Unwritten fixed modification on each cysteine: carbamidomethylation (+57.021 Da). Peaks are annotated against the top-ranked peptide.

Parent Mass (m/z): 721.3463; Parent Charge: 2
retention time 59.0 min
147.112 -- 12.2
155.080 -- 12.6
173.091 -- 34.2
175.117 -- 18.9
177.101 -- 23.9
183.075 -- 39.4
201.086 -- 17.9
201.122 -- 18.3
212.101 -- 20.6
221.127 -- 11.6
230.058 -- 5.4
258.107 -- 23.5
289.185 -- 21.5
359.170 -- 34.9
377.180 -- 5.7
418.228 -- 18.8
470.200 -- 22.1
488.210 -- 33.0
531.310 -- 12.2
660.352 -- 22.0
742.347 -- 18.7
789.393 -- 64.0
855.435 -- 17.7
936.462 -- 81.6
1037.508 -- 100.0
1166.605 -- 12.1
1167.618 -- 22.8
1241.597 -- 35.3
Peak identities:
147.112	y1 +K
289.185	y3 +AA
418.228	y4 +E
531.310	y5 +L
660.352	y6 +E
789.393	y7 +E
936.462	y8 +F
1037.508	y9 +T
1241.597	y11 +GF
201.086	b2 +EA
258.107	b3 +G
201.122	y2-NH3
183.075	b2-H2O
488.210	b5-H2O
173.091	a2
377.180	internal AGFT
Likeliest peptide: EAGFTFEELEAAK (prob. 99%)
Mods: none
Chemical formula: C65H96N14O23
Monoisotopic mass: 1440.6773 Da
Explained intensity: 71%
Bond coverage: 10 of 12
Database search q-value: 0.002

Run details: Dental calculus demineralised and proteins extracted by SP3 modified for calculus, trypsin digestion; nanoLC on C18 HSS T3 column, Q Exactive or Q Exactive HF, data-dependent top-12 HCD. Cleaved with trypsin.